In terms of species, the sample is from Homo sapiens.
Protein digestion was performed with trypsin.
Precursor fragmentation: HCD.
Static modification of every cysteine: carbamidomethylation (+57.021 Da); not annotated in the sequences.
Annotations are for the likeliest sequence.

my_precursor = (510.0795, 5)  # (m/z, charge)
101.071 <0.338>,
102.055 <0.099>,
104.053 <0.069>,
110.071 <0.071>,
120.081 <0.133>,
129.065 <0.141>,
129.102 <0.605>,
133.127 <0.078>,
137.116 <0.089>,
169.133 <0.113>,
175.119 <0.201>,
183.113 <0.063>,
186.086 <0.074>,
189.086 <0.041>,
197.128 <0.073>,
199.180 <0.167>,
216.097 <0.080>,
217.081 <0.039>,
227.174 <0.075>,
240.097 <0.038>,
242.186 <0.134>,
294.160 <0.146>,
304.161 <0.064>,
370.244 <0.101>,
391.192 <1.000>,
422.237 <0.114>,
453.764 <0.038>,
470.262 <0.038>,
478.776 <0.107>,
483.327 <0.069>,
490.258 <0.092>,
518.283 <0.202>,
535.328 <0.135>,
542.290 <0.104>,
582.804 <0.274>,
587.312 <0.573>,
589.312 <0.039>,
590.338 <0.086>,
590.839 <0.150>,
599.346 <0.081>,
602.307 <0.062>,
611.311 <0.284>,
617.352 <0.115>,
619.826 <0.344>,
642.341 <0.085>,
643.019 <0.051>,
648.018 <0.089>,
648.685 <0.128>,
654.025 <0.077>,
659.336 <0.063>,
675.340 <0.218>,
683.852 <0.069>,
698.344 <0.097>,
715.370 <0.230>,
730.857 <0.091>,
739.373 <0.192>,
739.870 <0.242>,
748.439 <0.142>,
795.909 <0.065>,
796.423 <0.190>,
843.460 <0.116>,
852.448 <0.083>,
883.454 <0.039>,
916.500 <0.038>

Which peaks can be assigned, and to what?
y1 +R at 175.119, y2 +E at 304.161, y3 +S at 391.192, y4 +V at 490.258, y5 +P at 587.312, y5++ at 294.160, y6 +Q at 715.370, y7 +K at 843.460, y7++ at 422.237, y8++ +L at 478.776, y9++ +I at 535.328, y10++ +Q at 599.346, b2 +II at 227.174, b6 at 748.439, b8++ +GT at 453.764, b9++ +E at 518.283, b10++ +E at 582.804, b11++ +G at 611.311, b12++ +Q at 675.340, b13++ +Q at 739.373, b14++ +I at 795.909, b15++ +L at 852.448, b16++ +K at 916.500, b17+++ +Q at 654.025, y6-NH3 at 698.344, y8-NH3++ at 470.262, y10-H2O++ at 590.338, y10-NH3++ at 590.839, b11-H2O++ at 602.307, b13-NH3++ at 730.857, a2 at 199.180, internal PV-CO at 169.133, internal GQ at 186.086, internal SE-CO at 189.086, internal PV at 197.128, internal SE at 217.081, internal LK at 242.186, internal LKQ at 370.244, internal QILK at 483.327, Imm-Q at 101.071, Imm-E at 102.055, Imm-H at 110.071, b13++ isotope at 739.870

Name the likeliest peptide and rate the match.
IIDRIHGTEEGQQILKQPVSER
Est. probability: 99%

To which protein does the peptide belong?
Nuclear mitotic apparatus protein 1 (NUMA1, Q14980), residues 39 to 60.

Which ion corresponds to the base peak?
m/z: 391.192 | Ion: y3 | Description: the last 3 residues (SER), charge 1+

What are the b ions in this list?
b2, b6, b8, b9, b10, b11, b12, b13, b14, b15, b16 and b17.